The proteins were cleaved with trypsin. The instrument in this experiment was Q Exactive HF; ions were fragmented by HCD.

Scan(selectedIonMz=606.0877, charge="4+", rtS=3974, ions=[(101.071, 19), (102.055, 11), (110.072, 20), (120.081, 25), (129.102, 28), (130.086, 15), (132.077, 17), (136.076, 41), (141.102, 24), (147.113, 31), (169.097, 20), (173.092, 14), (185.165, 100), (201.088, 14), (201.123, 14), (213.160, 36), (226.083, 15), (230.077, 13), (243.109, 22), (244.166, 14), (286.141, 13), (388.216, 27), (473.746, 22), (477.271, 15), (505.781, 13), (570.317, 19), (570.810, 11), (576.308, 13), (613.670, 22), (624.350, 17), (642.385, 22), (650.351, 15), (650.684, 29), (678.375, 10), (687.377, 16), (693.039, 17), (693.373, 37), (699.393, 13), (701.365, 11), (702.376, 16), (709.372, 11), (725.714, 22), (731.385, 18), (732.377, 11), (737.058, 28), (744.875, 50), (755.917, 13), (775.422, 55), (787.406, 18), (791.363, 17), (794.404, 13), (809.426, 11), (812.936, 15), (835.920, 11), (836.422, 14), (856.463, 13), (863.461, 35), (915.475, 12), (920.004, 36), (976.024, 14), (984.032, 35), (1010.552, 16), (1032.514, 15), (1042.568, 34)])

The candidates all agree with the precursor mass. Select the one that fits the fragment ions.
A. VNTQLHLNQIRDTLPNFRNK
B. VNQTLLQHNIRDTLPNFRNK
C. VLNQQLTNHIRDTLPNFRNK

C. Matched ions (b and y): 6 for A, 6 for B and 12 for C.

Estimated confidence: very likely
Marked peaks: 185.165 -> a(2), 775.422 -> y(6), 920.004 -> y(15)²⁺, 213.160 -> b(2), 984.032 -> y(16)²⁺, 863.461 -> y(14)²⁺, 147.113 -> y(1), 129.102 -> y(1)-H2O, 737.058 -> y(18)³⁺, 388.216 -> y(6)²⁺, 120.081 -> imm F, 613.670 -> y(15)³⁺, 110.072 -> imm H, 101.071 -> imm Q, 812.936 -> y(13)²⁺, 130.086 -> y(1)-NH3, 755.917 -> y(12)²⁺, 678.375 -> y(5)